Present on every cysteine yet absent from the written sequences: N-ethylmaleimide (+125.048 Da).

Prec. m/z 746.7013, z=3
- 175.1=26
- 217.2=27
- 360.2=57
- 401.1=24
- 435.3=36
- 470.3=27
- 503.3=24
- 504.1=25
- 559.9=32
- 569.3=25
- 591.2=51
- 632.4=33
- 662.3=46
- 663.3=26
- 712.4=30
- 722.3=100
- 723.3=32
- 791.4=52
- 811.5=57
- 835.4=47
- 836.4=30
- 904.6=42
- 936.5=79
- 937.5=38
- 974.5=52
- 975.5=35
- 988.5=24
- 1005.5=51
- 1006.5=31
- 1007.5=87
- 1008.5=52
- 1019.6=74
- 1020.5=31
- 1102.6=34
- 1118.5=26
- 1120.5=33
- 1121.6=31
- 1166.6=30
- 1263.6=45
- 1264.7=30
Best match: TQGNVFATDAILATLMSCTR
Assignment confidence: almost certain
Observed mass: 2237.082 Da
Order taken from the database: T1-N4, V5-A10, S17-T19
Ions assigned:
- 175.1=26 (y(1))
- 217.2=27 (none)
- 360.2=57 (none)
- 401.1=24 (b(4))
- 435.3=36 (none)
- 470.3=27 (none)
- 503.3=24 (b(10)²⁺)
- 504.1=25 (y(3) or y(8)²⁺)
- 559.9=32 (b(11)²⁺)
- 569.3=25 (none)
- 591.2=51 (y(4))
- 632.4=33 (none)
- 662.3=46 (none)
- 663.3=26 (none)
- 712.4=30 (none)
- 722.3=100 (y(5))
- 723.3=32 (y(5) isotope)
- 791.4=52 (none)
- 811.5=57 (none)
- 835.4=47 (y(6))
- 836.4=30 (y(6) isotope)
- 904.6=42 (none)
- 936.5=79 (y(7))
- 937.5=38 (y(7) isotope)
- 974.5=52 (none)
- 975.5=35 (none)
- 988.5=24 (b(10)-NH3)
- 1005.5=51 (b(10))
- 1006.5=31 (b(10) isotope)
- 1007.5=87 (y(8))
- 1008.5=52 (y(8) isotope)
- 1019.6=74 (none)
- 1020.5=31 (none)
- 1102.6=34 (none)
- 1118.5=26 (b(11))
- 1120.5=33 (y(9))
- 1121.6=31 (none)
- 1166.6=30 (none)
- 1263.6=45 (none)
- 1264.7=30 (none)

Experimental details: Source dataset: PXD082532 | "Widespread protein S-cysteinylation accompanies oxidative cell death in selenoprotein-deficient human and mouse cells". Species in the dataset: Homo sapiens and Mus musculus. The study asks whether disrupting selenocysteine metabolism upstream of GPX4 drives oxidative cell death, measuring protein S-cysteinylation. PSTK-knockout human HT-1080 cells and Txnrd1-knockout mouse Pfa1 cells were treated with or without buthionine sulfoximine to deplete glutathione, in the presence of liproxstatin-1, and cysteinylated, NEM-capped and unmodified cysteines were quantified in the same run. The sample: extract: in-gel tryptic digest. Protein cleavage by trypsin. Mass spectrometer Orbitrap Fusion Lumos, fragmentation HCD. Low-resolution MS/MS; allow 0.5 m/z on fragment masses.